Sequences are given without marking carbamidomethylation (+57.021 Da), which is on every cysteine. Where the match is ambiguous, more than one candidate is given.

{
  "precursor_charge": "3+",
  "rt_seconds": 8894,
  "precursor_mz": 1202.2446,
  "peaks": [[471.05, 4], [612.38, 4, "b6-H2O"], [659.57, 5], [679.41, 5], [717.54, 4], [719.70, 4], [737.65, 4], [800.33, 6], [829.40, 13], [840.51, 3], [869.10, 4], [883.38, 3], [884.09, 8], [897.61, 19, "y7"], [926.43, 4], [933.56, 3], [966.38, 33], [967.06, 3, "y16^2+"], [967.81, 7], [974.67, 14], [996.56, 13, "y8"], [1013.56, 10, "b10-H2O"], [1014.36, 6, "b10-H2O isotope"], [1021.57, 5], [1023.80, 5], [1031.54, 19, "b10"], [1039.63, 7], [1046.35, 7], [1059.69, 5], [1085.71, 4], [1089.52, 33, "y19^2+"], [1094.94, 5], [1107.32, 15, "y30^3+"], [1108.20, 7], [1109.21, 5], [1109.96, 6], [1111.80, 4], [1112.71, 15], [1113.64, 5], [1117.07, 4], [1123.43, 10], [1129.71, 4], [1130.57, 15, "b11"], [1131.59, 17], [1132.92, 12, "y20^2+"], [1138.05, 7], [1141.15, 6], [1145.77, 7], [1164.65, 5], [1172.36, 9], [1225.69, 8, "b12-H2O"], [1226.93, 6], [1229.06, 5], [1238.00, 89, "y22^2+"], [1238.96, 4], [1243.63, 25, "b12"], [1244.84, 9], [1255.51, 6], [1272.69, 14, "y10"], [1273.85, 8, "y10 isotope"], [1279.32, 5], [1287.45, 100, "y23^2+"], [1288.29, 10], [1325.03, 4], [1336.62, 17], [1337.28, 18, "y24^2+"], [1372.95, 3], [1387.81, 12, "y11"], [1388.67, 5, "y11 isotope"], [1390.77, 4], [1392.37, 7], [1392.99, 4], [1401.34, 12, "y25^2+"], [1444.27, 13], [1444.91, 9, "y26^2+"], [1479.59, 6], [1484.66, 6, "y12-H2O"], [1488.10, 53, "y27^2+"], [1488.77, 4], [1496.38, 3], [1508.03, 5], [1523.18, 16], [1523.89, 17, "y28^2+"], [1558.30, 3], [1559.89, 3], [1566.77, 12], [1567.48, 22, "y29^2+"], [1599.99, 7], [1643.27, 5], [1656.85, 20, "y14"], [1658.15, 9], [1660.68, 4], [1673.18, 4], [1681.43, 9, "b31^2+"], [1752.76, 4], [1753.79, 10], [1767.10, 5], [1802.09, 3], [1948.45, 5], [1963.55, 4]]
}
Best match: DGLWSASSQVVLPSSSAFQ(+0.98)GPDDYLVCEVQHPK (prob. 65%); alternatively DGLWSASSQVVLPSSSAFQGPDDYLVCEVQHPK via the M+1 peak (prob. 20%)
Measured neutral mass: 3603.712 Da

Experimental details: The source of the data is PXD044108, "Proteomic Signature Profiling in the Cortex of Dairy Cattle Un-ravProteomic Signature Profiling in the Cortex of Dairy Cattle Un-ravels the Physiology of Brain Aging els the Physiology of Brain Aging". In terms of species, the sample is from Bos taurus. Experimental condition: material: brain cortex; health: healthy; treatment: adult (7-12 years). enzyme=trypsin. The instrument was LTQ Orbitrap, and the fragmentation method was CID. Expect fragment mass errors of up to 0.5 m/z.